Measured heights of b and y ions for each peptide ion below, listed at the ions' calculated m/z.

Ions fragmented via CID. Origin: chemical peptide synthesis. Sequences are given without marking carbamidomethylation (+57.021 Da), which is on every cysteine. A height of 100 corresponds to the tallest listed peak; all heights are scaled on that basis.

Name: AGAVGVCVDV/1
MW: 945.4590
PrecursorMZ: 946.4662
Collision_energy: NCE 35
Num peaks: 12
299.17 2 b4
356.19 6 b5
455.26 20 b6
492.21 28 y4
591.28 5 y5
615.29 47 b7
648.30 17 y6
714.36 98 b8
747.37 39 y7
818.41 14 y8
829.39 100 b9
875.43 4 y9

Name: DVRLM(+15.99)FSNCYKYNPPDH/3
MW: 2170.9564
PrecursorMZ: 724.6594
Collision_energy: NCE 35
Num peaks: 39
242.65 2 b4^2
271.10 5 y2
316.17 3 b5^2
368.16 10 y3
371.20 6 b3
433.22 3 b7^2
435.71 5 y7^2
465.21 76 y4
484.29 5 b4
490.24 6 b8^2
517.24 6 y8^2
570.25 19 b9^2
579.25 23 y5
597.26 18 y9^2
631.32 24 b5
651.78 11 b10^2
654.28 18 y10^2
697.79 100 y11^2
715.83 71 b11^2
742.32 23 y6
771.33 8 y12^2
778.39 13 b6
797.36 29 b12^2
844.85 10 y13^2
854.38 74 b13^2
865.42 11 b7
870.41 24 y7
901.39 11 y14^2
902.91 11 b14^2
951.44 29 b15^2
979.47 16 b8
1008.95 95 b16^2
1028.97 3 y16^2
1033.47 10 y8
1139.50 8 b9
1302.56 13 b10
1307.55 2 y10
1430.66 3 b11
1707.76 2 b13

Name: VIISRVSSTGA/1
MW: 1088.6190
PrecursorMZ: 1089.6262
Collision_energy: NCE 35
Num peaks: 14
326.24 12 b3
413.28 10 b4
422.19 5 y5
521.26 3 y6
569.38 45 b5
668.45 15 b6
677.36 15 y7
755.48 25 b7
764.39 20 y8
842.51 20 b8
877.47 10 y9
943.56 15 b9
990.56 2 y10
1000.58 100 b10

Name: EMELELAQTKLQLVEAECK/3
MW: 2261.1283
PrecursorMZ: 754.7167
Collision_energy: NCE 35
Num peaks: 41
261.09 3 b2
307.14 13 y2
368.17 4 y6^2
390.13 4 b3
424.71 6 y7^2
436.19 15 y3
488.74 11 y8^2
503.22 4 b4
507.22 40 y4
545.28 11 y9^2
587.29 11 b10^2
609.33 40 y10^2
632.26 12 b5
636.27 95 y5
643.84 13 b11^2
659.86 48 y11^2
707.87 47 b12^2
723.88 44 y12^2
735.33 100 y6
745.34 15 b6
759.40 2 y13^2
764.41 24 b13^2
813.94 40 b14^2
816.38 81 b7
848.42 79 y7
878.46 26 b15^2
880.47 83 y15^2
913.98 13 b16^2
937.01 46 y16^2
944.44 9 b8
976.48 37 y8
978.50 18 b17^2
1001.53 60 y17^2
1045.49 11 b9
1058.52 11 b18^2
1089.56 18 y9
1173.58 9 b10
1217.66 1 y10
1286.67 6 b11
1318.70 1 y11
1414.72 3 b12

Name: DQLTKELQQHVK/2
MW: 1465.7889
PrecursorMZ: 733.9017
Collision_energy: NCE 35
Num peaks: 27
244.09 20 b2
246.18 4 y2
357.18 12 b3
383.24 12 y3
441.25 6 y7^2
458.22 16 b4
505.29 4 y8^2
511.30 14 y4
542.79 2 b9^2
555.82 20 y9^2
586.32 6 b5
611.31 78 b10^2
612.36 41 y10^2
639.36 24 y5
660.85 100 b11^2
676.39 98 y11^2
715.36 61 b6
752.44 35 y6
828.45 16 b7
881.48 61 y7
956.50 12 b8
1009.58 41 y8
1084.56 20 b9
1110.63 37 y9
1221.62 14 b10
1223.71 10 y10
1320.69 4 b11

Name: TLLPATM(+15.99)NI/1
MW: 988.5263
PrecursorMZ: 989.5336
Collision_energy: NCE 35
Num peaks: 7
393.18 1 y3
494.23 5 y4
597.36 2 b6
662.32 100 y6
744.40 4 b7
775.40 25 y7
858.44 3 b8

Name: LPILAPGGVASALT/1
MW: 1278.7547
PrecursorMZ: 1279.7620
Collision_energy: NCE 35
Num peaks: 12
508.35 4 b5
662.42 1 b7
719.45 3 b8
772.42 100 y9
818.51 18 b9
843.46 22 y10
889.55 13 b10
956.54 8 y11
976.58 10 b11
1047.62 45 b12
1160.70 71 b13
1166.68 3 y13

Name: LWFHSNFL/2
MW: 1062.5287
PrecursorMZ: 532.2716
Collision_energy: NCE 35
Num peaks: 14
279.17 20 y2
300.17 34 b2
393.21 4 y3
447.24 5 b3
466.72 100 b7^2
475.73 10 y7^2
480.25 8 y4
584.30 11 b4
617.30 5 y5
671.33 4 b5
764.37 66 y6
785.37 24 b6
932.44 57 b7
950.45 7 y7

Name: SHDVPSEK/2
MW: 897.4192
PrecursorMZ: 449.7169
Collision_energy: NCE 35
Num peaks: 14
147.11 5 y1
225.10 57 b2
276.16 3 y2
312.14 4 b6^2
340.13 24 b3
363.19 4 y3
406.20 45 y7^2
439.19 24 b4
460.24 30 y4
536.25 3 b5
559.31 27 y5
623.28 5 b6
674.34 100 y6
752.32 9 b7

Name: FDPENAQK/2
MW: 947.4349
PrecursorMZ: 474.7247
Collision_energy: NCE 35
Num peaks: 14
147.11 2 y1
263.10 37 b2
343.68 100 y6^2
346.21 1 y3
360.16 1 b3
401.19 5 y7^2
460.25 6 y4
489.20 2 b4
589.29 2 y5
603.24 2 b5
674.28 6 b6
686.35 92 y6
801.37 3 y7
802.34 4 b7

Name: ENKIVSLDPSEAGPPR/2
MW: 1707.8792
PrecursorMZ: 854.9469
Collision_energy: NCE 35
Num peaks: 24
369.22 2 y3
372.19 2 b3
426.25 3 y4
450.25 2 b8^2
485.27 8 b4
497.28 7 y5
584.34 7 b5
626.33 1 y6
671.37 2 b6
713.36 2 y7
733.40 7 y14^2
767.89 3 b15^2
784.46 6 b7
790.43 9 y15^2
810.41 100 y8
899.48 29 b8
925.44 34 y9
1038.52 12 y10
1125.55 53 y11
1212.61 3 b11
1224.62 43 y12
1283.65 2 b12
1337.71 12 y13
1340.67 2 b13